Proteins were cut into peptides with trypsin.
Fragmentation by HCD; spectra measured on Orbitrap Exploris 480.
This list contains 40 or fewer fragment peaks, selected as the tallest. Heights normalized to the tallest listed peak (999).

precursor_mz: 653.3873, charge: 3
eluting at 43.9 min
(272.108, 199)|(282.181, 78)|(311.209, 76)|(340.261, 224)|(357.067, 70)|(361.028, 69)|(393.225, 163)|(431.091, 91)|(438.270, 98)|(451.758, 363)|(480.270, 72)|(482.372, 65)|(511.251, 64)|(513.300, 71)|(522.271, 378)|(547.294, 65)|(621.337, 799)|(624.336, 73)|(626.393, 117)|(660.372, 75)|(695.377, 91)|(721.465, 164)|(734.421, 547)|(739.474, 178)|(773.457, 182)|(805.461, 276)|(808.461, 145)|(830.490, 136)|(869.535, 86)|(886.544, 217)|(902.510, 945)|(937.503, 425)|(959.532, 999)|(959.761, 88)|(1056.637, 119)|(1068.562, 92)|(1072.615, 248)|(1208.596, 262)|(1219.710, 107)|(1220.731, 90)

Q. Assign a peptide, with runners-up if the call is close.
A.
1. ILILGGTAFLGPALVEFAR 99%

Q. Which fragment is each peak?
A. 282.181 -> int PAL, 340.261 -> b3, 393.225 -> y3, 451.758 -> y8 2+, 480.270 -> y9 2+, 522.271 -> y4, 621.337 -> y5, 721.465 -> b8-H2O, 734.421 -> y6, 739.474 -> b8, 805.461 -> y7, 886.544 -> b9, 902.510 -> y8, 959.532 -> y9, 1056.637 -> b11, 1072.615 -> y10